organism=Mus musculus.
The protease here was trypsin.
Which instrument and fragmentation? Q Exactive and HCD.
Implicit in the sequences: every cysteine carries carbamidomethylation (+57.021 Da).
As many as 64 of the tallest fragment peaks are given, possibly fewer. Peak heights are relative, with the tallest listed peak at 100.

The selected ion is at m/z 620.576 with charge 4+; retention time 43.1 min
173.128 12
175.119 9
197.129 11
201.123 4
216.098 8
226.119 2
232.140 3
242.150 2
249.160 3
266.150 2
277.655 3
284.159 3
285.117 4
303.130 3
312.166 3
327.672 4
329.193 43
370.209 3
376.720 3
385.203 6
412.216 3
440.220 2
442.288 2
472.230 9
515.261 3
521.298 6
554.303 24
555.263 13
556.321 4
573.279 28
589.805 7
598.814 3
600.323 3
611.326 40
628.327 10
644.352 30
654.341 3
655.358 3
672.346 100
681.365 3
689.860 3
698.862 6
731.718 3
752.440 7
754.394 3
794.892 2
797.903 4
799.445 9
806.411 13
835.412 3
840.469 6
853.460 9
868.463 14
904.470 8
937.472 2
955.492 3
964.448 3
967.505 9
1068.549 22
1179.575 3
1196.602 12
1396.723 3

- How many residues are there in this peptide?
  A total of 21 residues.

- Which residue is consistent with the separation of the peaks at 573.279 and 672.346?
  The two peaks differ by 99.067; this matches valine (V), residue mass 99.068.

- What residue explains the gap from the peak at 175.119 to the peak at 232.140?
  The residue mass of glycine (G) is 57.021, which matches the gap of 57.021.

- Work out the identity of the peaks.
  175.12 y1; 232.14 y2; 329.19 y3; 554.30 y5; 277.66 y5^2; 611.33 y6; 853.46 y7; 967.51 y8; 1068.55 y9; 1196.60 y10; 598.81 y10^2; 655.36 y11^2; 1396.72 y12; 698.86 y12^2; 806.41 y14^2; 904.47 y16^2; 472.23 b3; 573.28 b4; 672.35 b5; 385.20 b6^2; 868.46 b7; 955.49 b8; 312.17 y3-NH3; 440.22 y4-NH3; 1179.58 y10-NH3; 589.81 y10-H2O^2; 689.86 y12-H2O^2; 797.90 y14-NH3^2; 555.26 b4-H2O; 654.34 b5-H2O; 327.67 b5-H2O^2; 644.35 a5; 840.47 a7; 173.13 int(TV-CO); 197.13 int(VP); 201.12 int(TV); 216.10 int(SQ); 226.12 int(PQ); 242.15 int(LQ); 266.15 int(PVS-H2O); 284.16 int(PVS); 285.12 int(SQS-H2O); 303.13 int(SQS); 412.22 int(PVSQ)

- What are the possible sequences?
  RWETVPVSQSLQTNK(gg)GPQPGR, probability 99%

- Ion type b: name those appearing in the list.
  b3, b4, b5, b6, b7 and b8.

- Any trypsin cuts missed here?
  1: after R1.

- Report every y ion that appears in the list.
  y1, y2, y3, y5, y6, y7, y8, y9, y10, y11, y12, y14 and y16.

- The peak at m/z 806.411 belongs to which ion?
  The signal at m/z 806.411 corresponds to y14^2, namely the last 14 residues (SQSLQTNKGPQPGR), charge 2+.